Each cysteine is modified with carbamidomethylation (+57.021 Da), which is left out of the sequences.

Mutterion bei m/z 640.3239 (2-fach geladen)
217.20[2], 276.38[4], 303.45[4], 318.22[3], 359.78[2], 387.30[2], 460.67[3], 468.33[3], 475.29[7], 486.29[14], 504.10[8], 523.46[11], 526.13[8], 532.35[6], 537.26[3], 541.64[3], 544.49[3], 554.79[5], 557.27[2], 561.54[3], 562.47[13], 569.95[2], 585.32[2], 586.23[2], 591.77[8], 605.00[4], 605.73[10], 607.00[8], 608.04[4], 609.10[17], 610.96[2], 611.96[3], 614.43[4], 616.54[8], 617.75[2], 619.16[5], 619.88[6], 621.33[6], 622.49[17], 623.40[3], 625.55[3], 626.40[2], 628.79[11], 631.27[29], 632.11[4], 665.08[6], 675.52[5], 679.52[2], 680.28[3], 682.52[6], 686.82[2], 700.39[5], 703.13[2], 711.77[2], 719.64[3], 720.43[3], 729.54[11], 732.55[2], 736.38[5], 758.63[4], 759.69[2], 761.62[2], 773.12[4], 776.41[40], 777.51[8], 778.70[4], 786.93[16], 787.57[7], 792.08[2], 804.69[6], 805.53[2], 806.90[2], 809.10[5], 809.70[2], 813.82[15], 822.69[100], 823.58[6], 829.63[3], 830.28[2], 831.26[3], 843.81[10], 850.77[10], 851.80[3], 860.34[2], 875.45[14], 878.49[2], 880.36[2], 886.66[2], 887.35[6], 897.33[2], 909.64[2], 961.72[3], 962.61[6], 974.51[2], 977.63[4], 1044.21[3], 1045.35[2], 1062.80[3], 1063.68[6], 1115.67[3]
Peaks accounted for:
m/z 475.29: y5+
m/z 562.47: y6+
m/z 675.52: y7+
m/z 776.41: y8+
m/z 875.45: y9+
m/z 962.61: y10+
m/z 1063.68: y11+
m/z 217.20: b2+
m/z 318.22: b3+
m/z 504.10: b5+
m/z 523.46: y11-H2O++
m/z 387.30: b4-H2O+
m/z 486.29: b5-H2O+
m/z 700.39: b7-H2O+
m/z 631.27: prec-H2O++
m/z 777.51: y8+ iso1
Proposed peptide: TDTSVTLSDAAAK
How sure: very high, 99%
Modifications: none
Elemental formula: C52H90N14O23
Precursor mass error: +2.3 ppm
Intensity explained: 27%
Protein match: Iron-sulfur cluster insertion protein ErpA (erpA, A0A2L1CXX5)
Residues: 2-14

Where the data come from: Recorded for this sample: material: root nodule bacteroids. Digestion enzyme: trypsin. Spectra from LTQ Orbitrap, fragmentation method CID. MS2 resolution: low (0.5 m/z tolerance).